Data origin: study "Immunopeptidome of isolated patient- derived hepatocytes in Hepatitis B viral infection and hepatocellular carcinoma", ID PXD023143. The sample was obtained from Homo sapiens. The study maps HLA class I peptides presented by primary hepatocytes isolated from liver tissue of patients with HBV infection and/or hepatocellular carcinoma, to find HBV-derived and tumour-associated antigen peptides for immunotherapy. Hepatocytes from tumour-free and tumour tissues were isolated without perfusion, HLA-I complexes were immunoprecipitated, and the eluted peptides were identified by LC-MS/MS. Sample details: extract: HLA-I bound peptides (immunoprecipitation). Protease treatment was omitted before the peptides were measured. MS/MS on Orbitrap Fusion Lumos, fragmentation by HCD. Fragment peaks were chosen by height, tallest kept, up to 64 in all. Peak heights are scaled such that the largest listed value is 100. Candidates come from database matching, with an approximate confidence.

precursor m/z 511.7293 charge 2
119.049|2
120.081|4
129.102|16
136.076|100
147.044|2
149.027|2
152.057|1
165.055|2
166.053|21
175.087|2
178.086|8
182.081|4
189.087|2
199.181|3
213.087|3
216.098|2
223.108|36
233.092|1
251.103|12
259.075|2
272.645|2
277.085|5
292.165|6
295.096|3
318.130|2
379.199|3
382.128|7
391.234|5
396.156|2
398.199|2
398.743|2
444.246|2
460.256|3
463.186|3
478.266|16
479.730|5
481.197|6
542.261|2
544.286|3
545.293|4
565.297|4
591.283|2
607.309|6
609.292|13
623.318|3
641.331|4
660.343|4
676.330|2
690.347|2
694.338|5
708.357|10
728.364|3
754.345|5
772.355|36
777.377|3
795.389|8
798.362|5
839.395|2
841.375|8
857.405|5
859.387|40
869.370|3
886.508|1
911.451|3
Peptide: YSYKVSEM(+15.99)
How sure: 99%
Close rivals: n/a
Modified residues: oxidation on M8; Formula: C45H67N9O16S; Theoretical neutral mass: 1021.4426 Da; Explained intensity: 78%; Cleavages seen: 7 of 7; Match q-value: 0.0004; Order not shown by the fragments: none
Annotated peaks: 136.076 = imm(Y) | 166.053 = y1 | 223.108 = a2 | 233.092 = b2-18 | 251.103 = b2 | 277.085 = y2-18 | 292.165 = int YK | 295.096 = y2 | 318.130 = y3-64 | 379.199 = int SYK | 382.128 = y3 | 391.234 = int YKV | 396.156 = b3-18 | 444.246 = int KVSE | 463.186 = y4-18 | 478.266 = int SYKV | 479.730 = p-64^2+ | 481.197 = y4 | 542.261 = b4 | 545.293 = y5-64 | 591.283 = y5-18 | 609.292 = y5 | 623.318 = b5-18 | 641.331 = b5 | 708.357 = y6-64 | 728.364 = b6 | 754.345 = y6-18 | 772.355 = y6 | 795.389 = y7-64 | 839.395 = b7-18 | 841.375 = y7-18 | 857.405 = b7 | 859.387 = y7